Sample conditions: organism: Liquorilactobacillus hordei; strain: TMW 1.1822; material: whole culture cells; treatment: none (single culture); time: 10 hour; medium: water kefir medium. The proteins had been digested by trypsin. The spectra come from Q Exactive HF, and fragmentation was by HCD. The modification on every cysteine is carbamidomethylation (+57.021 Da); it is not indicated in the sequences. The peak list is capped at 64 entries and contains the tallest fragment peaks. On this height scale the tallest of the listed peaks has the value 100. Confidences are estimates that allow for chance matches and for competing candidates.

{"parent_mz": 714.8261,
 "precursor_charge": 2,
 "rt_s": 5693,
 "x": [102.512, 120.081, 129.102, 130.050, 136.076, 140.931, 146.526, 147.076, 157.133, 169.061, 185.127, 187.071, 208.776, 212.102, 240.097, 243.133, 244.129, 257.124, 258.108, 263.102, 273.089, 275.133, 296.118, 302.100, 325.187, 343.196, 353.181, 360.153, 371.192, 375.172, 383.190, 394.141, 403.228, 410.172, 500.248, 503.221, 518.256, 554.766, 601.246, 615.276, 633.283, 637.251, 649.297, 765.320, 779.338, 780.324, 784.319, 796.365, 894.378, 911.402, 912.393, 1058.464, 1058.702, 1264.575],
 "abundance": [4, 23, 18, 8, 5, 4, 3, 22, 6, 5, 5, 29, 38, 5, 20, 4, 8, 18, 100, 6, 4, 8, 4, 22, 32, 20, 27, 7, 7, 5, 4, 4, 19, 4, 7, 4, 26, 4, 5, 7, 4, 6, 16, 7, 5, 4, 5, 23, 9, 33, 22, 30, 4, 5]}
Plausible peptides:
- EGALFDFMDKQQ: 99%
Mods: none; Error: -1.0 ppm; Matched intensity: 69%; Backbone bonds with an ion: 10 of 11; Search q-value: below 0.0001; Species: Liquorilactobacillus hordei; Neutral mass: 1427.638 Da; Stretches of unproven order: E1-G2
Peak annotations:
mz,ion
120.081,immonium F
130.050,y1-17
147.076,y1
157.133,int. AL-28
169.061,b2-18
185.127,int. AL
187.071,b2
240.097,b3-18
244.129,int. DK
257.124,y2-18
258.108,b3
263.102,int. FD
275.133,y2
343.196,a4
353.181,b4-18
371.192,b4
375.172,int. MDK
394.141,int. DFM
403.228,y3
410.172,int. FDF
500.248,b5-18
518.256,b5
615.276,b6-18
633.283,b6
649.297,y5
779.338,y6-17
796.365,y6
911.402,b8
1058.464,y8
1264.575,b11-18